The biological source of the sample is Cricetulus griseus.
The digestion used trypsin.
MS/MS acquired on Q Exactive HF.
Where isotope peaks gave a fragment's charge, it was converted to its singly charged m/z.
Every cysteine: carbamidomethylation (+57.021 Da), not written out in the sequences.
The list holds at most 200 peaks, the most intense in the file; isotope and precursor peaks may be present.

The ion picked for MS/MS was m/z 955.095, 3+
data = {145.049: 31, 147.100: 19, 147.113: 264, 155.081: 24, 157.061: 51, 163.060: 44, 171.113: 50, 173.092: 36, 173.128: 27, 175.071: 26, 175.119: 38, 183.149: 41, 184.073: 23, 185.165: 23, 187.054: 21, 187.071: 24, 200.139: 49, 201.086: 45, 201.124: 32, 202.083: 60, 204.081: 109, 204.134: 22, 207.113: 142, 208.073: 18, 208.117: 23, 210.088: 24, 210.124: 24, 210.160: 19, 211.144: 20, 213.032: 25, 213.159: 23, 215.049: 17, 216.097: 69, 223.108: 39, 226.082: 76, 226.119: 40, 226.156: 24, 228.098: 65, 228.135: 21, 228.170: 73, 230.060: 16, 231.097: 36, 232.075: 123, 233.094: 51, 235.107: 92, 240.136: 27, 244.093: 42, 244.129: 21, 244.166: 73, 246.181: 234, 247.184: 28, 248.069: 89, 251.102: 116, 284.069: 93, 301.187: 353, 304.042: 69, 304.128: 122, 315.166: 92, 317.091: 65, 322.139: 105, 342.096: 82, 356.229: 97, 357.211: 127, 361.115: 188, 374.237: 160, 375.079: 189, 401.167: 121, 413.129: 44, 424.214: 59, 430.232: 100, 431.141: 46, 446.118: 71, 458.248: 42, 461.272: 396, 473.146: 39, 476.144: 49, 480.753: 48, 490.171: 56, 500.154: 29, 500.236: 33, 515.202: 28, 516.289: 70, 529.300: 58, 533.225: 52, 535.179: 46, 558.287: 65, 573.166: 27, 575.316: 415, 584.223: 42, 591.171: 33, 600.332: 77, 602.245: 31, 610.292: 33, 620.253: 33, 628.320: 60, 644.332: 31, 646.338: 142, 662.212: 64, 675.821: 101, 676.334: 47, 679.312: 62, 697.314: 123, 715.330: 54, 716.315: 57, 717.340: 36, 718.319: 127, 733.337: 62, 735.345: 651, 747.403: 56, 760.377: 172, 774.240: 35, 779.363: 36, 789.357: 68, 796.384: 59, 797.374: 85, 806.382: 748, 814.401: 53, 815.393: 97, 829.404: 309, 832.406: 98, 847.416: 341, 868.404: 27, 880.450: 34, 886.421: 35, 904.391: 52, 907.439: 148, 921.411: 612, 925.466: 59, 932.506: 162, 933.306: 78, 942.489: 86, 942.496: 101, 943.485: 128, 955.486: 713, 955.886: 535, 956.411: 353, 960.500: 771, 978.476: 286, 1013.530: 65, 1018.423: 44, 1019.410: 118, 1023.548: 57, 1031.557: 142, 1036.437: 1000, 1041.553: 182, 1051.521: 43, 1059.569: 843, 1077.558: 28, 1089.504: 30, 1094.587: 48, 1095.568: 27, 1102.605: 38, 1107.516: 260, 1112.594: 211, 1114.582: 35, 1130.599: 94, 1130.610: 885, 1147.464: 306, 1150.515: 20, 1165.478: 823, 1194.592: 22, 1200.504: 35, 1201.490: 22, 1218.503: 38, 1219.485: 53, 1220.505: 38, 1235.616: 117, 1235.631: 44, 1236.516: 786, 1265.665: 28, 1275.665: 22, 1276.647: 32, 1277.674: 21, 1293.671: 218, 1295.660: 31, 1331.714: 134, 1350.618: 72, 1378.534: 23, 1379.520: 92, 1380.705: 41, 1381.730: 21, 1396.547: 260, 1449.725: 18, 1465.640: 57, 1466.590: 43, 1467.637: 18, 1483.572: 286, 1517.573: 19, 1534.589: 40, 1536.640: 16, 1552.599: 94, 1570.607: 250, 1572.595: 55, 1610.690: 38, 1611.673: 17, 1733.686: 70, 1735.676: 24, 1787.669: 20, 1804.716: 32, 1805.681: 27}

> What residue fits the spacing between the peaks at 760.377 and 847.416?
Difference 87.039, in line with serine (S) (residue mass 87.032).

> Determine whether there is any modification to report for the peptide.
No reportable modification.

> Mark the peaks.
- 147.113: y1
- 246.181: y2
- 374.237: y3
- 461.272: y4
- 575.316: y5
- 735.345: y6
- 806.382: y7
- 921.411: y8
- 1036.437: y9
- 1165.478: y10
- 1236.516: y11
- 1396.547: y12
- 1483.572: y13
- 1570.607: y14
- 1733.686: y15
- 1804.716: y16
- 228.170: b2
- 646.338: b6
- 760.377: b7
- 847.416: b8
- 424.214: b8 2+
- 960.500: b9
- 480.753: b9 2+
- 1059.569: b10
- 1130.610: b11
- 1293.671: b12
- 1380.705: b13
- 356.229: y3-H2O
- 357.211: y3-NH3
- 558.287: y5-NH3
- 717.340: y6-H2O
- 718.319: y6-NH3
- 789.357: y7-NH3
- 904.391: y8-NH3
- 1018.423: y9-H2O
- 1019.410: y9-NH3
- 1147.464: y10-H2O
- 1218.503: y11-H2O
- 1219.485: y11-NH3
- 1378.534: y12-H2O
- 1379.520: y12-NH3
- 1552.599: y14-H2O
- 1787.669: y16-NH3
- 210.160: b2-H2O
- 211.144: b2-NH3
- 829.404: b8-H2O
- 942.489: b9-H2O
- 1041.553: b10-H2O
- 1112.594: b11-H2O
- 1275.665: b12-H2O
- 1276.647: b12-NH3
- 1449.725: b14-H2O
- 932.506: a9
- 1102.605: a11
- 1265.665: a12
- 157.061: int SS-H2O
- 171.113: int VA
- 173.092: int AE-CO
- 173.128: int SL-CO
- 175.071: int SS
- 184.073: int NS-H2O
- 185.165: int LV-CO
- 187.071: int DA
- 200.139: int QV-CO
- 201.086: int AE
- 201.124: int SL
- 202.083: int NS
- 204.081: int CA-CO
- 207.113: int AY-CO
- 213.159: int LV
- 216.097: int SQ
- 223.108: int YS-CO
- 226.082: int EN-H2O
- 228.135: int QV
- 230.060: int SC-H2O
- 231.097: int TE
- 232.075: int CA
- 233.094: int YS-H2O
- 235.107: int AY
- 244.093: int EN
- 248.069: int SC
- 251.102: int YS
- 304.128: int AYS-H2O
- 315.166: int NSL
- 322.139: int AYS
- 361.115: int CAE
- 431.141: int AEDD
- 476.144: int CAED
- 490.171: int CNSQ
- 208.117: int AY-CO iso1
- 247.184: y2 iso1

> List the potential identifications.
KVSTTENSLVAYSSCAEDDACNSQVK (99%)

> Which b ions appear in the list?
b2, b6, b7, b8, b9, b10, b11, b12 and b13.